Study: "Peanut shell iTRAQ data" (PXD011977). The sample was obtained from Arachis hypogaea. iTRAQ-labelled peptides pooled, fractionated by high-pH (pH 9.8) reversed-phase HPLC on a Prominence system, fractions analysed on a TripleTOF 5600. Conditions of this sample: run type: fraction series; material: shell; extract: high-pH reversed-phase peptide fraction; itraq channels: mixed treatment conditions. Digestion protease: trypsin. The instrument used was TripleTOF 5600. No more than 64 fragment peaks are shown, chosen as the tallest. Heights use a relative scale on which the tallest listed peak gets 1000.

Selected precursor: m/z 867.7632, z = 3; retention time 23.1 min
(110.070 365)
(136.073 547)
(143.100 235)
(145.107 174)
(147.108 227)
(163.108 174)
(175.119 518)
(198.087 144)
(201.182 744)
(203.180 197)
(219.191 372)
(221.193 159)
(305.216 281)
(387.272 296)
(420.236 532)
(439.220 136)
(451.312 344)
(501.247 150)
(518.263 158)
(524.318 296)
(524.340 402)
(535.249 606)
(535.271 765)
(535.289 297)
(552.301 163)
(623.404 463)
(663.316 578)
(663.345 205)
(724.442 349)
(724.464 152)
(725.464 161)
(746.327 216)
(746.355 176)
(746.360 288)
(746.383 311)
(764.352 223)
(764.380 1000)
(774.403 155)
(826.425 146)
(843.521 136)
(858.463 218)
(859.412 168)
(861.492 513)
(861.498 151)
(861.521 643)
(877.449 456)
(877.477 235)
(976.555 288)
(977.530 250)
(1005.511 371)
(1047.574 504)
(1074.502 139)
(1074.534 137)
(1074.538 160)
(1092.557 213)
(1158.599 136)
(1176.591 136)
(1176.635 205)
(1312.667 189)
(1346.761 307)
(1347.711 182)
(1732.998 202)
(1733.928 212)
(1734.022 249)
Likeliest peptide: [+304.2054]-DDQTLQSYGLEADHTVHLVR
Certainty: 99%
Other possibilities: none close
Modified residues: an iTRAQ 8-plex tag on the N-terminus
Theoretical neutral mass: 2600.3137 Da
Error: -17.7 ppm
Bonds covered: 15 of 19
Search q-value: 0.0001
Protein match: Ubiquitin domain-containing protein (Ahy_Scaffold1g107194, A0A444WUT7)
Location: 75-94
Protein's organism: Arachis hypogaea
Residues whose order the peaks leave open: Y8-L10, A12-D13, L18-V19
Assignments: 110.070 -> H immonium, 136.073 -> Y immonium, 175.119 -> y1, 387.272 -> y3, 420.236 -> b1, 524.340 -> y4, 535.271 -> b2, 623.404 -> y5, 663.316 -> b3, 724.442 -> y6, 746.360 -> b4-H2O, 746.383 -> y13-H2O++, 764.380 -> b4, 861.498 -> y7, 877.449 -> b5, 1005.511 -> b6, 1047.574 -> y9, 1074.538 -> b7-H2O, 1092.557 -> b7, 1158.599 -> y10-H2O, 1176.591 -> y10